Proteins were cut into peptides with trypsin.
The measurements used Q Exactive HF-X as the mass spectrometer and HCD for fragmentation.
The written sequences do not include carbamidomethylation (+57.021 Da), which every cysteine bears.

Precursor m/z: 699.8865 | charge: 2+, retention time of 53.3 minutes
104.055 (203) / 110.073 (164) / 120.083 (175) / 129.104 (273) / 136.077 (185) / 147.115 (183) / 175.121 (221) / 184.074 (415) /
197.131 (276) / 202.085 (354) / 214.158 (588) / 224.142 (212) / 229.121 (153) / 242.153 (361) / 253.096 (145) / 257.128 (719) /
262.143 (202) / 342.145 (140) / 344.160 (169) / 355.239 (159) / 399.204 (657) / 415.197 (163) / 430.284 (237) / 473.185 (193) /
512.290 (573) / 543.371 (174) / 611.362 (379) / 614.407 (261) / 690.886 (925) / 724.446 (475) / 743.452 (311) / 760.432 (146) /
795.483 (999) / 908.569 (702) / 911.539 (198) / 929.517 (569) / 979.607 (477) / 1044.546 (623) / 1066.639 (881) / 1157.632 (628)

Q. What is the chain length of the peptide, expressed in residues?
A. 14 residues.

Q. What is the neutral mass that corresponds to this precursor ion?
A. 1397.758 Da [(m/z − 1.00728) × 2].

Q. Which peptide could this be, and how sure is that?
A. {"GSGMSALALVLHDK": "secure, 99%"}

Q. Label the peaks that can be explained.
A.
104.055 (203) imm(M) / 110.073 (164) imm(H) / 120.083 (175) ? / 129.104 (273) y1-H2O / 136.077 (185) ? / 147.115 (183) y1 / 175.121 (221) ? / 184.074 (415) b3-H2O /
197.131 (276) ? / 202.085 (354) b3 / 214.158 (588) ? / 224.142 (212) ? / 229.121 (153) ? / 242.153 (361) ? / 253.096 (145) int(HD) / 257.128 (719) ? /
262.143 (202) y2 / 342.145 (140) ? / 344.160 (169) ? / 355.239 (159) ? / 399.204 (657) y3 / 415.197 (163) ? / 430.284 (237) ? / 473.185 (193) b6-H2O /
512.290 (573) y4 / 543.371 (174) ? / 611.362 (379) y5 / 614.407 (261) ? / 690.886 (925) ? / 724.446 (475) y6 / 743.452 (311) ? / 760.432 (146) ? /
795.483 (999) y7 / 908.569 (702) y8 / 911.539 (198) ? / 929.517 (569) ? / 979.607 (477) y9 / 1044.546 (623) ? / 1066.639 (881) y10 / 1157.632 (628) ?

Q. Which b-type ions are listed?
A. b3.

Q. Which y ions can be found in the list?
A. y1, y2, y3, y4, y5, y6, y7, y8, y9 and y10.

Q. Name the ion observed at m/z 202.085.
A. At m/z 202.085: b3, corresponding to the first 3 residues (GSG), charge 1+.

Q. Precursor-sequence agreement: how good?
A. The computed m/z is 699.8741; the error is therefore +17.7 ppm.